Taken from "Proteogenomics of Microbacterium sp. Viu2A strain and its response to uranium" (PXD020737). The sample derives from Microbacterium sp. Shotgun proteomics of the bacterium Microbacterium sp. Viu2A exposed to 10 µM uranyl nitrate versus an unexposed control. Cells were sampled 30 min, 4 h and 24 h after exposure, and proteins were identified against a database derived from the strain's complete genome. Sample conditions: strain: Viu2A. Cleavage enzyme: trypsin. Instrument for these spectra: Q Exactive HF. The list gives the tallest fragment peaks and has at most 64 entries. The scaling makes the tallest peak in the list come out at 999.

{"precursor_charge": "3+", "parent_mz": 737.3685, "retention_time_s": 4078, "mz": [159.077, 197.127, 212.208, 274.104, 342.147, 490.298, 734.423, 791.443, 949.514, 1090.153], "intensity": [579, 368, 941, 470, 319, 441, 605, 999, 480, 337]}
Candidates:
- SADTTELKTAENGTGPFTLTR (prob. 0.90)
Mods: none
Molecular formula: C93H152N26O36
Explained intensity: 65%
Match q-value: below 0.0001
Precursor neutral mass: 2209.084 Da
Labelled peaks: 791.44 y7, 734.42 y6, 159.08 b2, 949.51 y9, 274.10 b3, 490.30 y4